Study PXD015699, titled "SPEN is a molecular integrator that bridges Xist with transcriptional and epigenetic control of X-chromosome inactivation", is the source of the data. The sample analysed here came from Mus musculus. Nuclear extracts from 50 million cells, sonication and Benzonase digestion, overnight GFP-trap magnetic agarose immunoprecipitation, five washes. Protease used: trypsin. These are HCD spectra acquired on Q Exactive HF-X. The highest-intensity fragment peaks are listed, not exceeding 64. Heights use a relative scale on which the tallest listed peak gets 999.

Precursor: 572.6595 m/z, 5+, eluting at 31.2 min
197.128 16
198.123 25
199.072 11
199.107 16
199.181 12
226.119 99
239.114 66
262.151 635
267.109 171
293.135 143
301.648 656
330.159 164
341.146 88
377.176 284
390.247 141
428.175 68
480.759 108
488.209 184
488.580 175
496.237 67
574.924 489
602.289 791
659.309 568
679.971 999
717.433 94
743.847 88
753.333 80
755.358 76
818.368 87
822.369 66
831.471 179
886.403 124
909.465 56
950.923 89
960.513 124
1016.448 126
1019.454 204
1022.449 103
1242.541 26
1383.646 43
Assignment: HETYRGNASPGAAAHDSISDYGPQDSR (prob. 0.90)
Modified residues: none
Matched intensity: 80%
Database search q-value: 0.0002
Protein: Transcription factor 20 (Tcf20, Q9EPQ8)
Residues: 986-1012
Observed mass: 2858.261 Da
Annotation:
ion	m/z
internal PQ-28	198.12
internal PQ	226.12
a2	239.11
y2	262.15
b2	267.11
y5-17(2+)	293.14
y5(2+)	301.65
y6(2+)	330.16
internal PQD	341.15
y3	377.18
internal PQDS	428.18
y4-17	488.21
b17(3+)	574.92
y5	602.29
y6	659.31
b20(3+)	679.97
b22(3+)	753.33
b16(2+)	818.37
y7	822.37
b9	1016.45
b20(2+)	1019.45
b14	1383.65